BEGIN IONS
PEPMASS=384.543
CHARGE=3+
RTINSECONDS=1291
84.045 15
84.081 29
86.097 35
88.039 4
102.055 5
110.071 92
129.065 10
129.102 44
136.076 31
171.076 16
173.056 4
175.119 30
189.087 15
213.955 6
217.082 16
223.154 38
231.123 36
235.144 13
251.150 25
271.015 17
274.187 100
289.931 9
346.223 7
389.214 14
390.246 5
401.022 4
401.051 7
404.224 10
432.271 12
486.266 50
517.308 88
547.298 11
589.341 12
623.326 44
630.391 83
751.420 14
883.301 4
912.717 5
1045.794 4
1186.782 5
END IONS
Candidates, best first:
#1 TDALKHPDVR - 99%
Mods: none
Calculated mass: 1150.6095 Da
Explained intensity: 46%
Bond coverage: 7 of 9
Annotated peaks: 175.119 = y1; 274.187 = y2; 389.214 = y3; 486.266 = y4; 623.326 = y5; 751.420 = y6; 217.082 = b2; 189.087 = a2; 84.081 = immonium K-17; 86.097 = immonium L/I; 88.039 = immonium D; 110.071 = immonium H

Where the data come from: Sample species: Schistosoma mansoni. The sample: material: esophageal fragment of adult worm; time: adult, 45 days after mouse infection. The sample was digested using trypsin. Instrument = Q Exactive HF.